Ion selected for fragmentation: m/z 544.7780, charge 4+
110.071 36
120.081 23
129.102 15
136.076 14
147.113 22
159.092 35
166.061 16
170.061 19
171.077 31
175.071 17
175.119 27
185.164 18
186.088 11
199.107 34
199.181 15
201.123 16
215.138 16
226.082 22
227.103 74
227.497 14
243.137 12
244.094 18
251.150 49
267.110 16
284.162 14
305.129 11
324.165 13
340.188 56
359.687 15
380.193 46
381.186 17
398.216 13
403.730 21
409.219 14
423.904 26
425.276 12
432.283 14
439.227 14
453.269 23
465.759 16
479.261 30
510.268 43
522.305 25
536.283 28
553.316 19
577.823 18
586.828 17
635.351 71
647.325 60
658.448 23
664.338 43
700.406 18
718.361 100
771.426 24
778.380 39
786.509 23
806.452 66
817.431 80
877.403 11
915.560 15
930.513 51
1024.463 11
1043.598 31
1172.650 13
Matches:
#1 IHEVGQNEPELLVAHAYTR 0.90
Calculated monoisotopic mass: 2175.1073 Da | Share of listed intensity explained: 68% | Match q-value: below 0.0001 | Source protein: heme oxygenase (biliverdin-producing) (HMOX2, F1MTY9) | Residues: 158-176 | Measured neutral mass: 2175.083 Da
Explained peaks: 110.071 = immonium H | 136.076 = immonium Y | 175.119 = y1 | 186.088 = GQ internal | 199.107 = EP-CO internal | 226.082 = NE-H2O internal | 227.103 = EP internal | 244.094 = NE internal | 251.150 = b2 | 267.110 = HE internal | 324.165 = y5^2 | 340.188 = PEL internal | 359.687 = y6^2 | 380.193 = b3 | 381.186 = b7-NH3^2 | 409.219 = y7^2 | 423.904 = y11^3 | 439.227 = y3 | 453.269 = PELL internal | 465.759 = y8^2 | 479.261 = b4 | 510.268 = y4 | 522.305 = y9^2 | 536.283 = b5 | 577.823 = y10-H2O^2 | 586.828 = y10^2 | 635.351 = y11^2 | 647.325 = y5 | 664.338 = b6 | 718.361 = y6 | 778.380 = b7 | 817.431 = y7 | 930.513 = y8 | 1043.598 = y9 | 1172.650 = y10

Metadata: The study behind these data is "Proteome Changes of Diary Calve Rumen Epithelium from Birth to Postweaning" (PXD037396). Organism: Bos taurus. Experimental condition: strain: Holstein; material: rumen epithelium. Digestion protease: trypsin. How were the spectra acquired? On Q Exactive HF, using HCD.